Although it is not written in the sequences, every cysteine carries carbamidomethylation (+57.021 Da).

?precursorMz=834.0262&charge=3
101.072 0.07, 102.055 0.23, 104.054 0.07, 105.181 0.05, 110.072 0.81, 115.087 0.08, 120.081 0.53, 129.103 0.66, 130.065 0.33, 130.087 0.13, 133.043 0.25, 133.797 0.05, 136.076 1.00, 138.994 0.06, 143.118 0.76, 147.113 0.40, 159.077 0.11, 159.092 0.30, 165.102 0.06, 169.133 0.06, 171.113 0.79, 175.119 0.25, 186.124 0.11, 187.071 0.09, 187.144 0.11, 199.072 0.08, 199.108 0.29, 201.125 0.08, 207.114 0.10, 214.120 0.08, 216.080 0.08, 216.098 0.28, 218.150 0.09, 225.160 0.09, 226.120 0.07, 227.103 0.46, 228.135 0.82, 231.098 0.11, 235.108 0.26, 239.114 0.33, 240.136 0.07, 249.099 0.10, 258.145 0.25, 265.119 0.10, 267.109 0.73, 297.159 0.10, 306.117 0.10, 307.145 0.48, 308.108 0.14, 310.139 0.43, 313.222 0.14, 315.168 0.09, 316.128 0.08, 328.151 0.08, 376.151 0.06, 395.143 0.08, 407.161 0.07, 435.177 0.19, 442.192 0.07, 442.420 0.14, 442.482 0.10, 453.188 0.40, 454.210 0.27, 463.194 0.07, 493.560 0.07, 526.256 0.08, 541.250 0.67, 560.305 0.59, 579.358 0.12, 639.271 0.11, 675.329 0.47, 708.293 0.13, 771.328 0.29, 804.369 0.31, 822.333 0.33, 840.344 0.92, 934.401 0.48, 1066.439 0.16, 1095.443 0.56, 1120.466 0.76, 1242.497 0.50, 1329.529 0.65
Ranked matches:
1. HEWWSNPETNVGEYTESFCK (prob. 0.99)
PTMs: only the fixed ones
Backbone bonds with an ion: 12 of 19
Stretches of unproven order: H1-E2, S5-N6, P7-E8, T9-V11, G12-E13, T15-E16
Fragment matches: 102.06 [immonium E]; 110.07 [immonium H]; 120.08 [immonium F]; 129.10 [y1-H2O]; 130.09 [y1-NH3]; 133.04 [immonium C(cam)]; 136.08 [immonium Y]; 147.11 [y1]; 159.08 [internal-GE-CO]; 159.09 [immonium W]; 186.12 [internal-NV-CO]; 187.07 [internal-GE]; 199.11 [internal-PE-CO]; 207.11 [internal-SF-CO]; 214.12 [internal-NV]; 216.10 [internal-TN]; 227.10 [internal-PE]; 231.10 [internal-ET]; 235.11 [internal-SF]; 239.11 [a2]; 249.10 [b2-H2O]; 265.12 [internal-YT]; 267.11 [b2]; 297.16 [internal-TNV-H2O]; 307.15 [y2]; 308.11 [internal-FC]; 310.14 [internal-PET-H2O]; 315.17 [internal-TNV]; 316.13 [internal-EW]; 328.15 [internal-PET]; 435.18 [b3-H2O]; 442.19 [internal-NPET]; 453.19 [b3]; 454.21 [y3]; 541.25 [y4]; 639.27 [b4]; 708.29 [b5-H2O]; 771.33 [y6]; 822.33 [b6-H2O]; 840.34 [b6]; 934.40 [y7]; 1066.44 [b8]; 1120.47 [y9]

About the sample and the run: Experimental condition: material: cell pellet. Protease for the digest: trypsin. Mass spectrometer used: Q Exactive.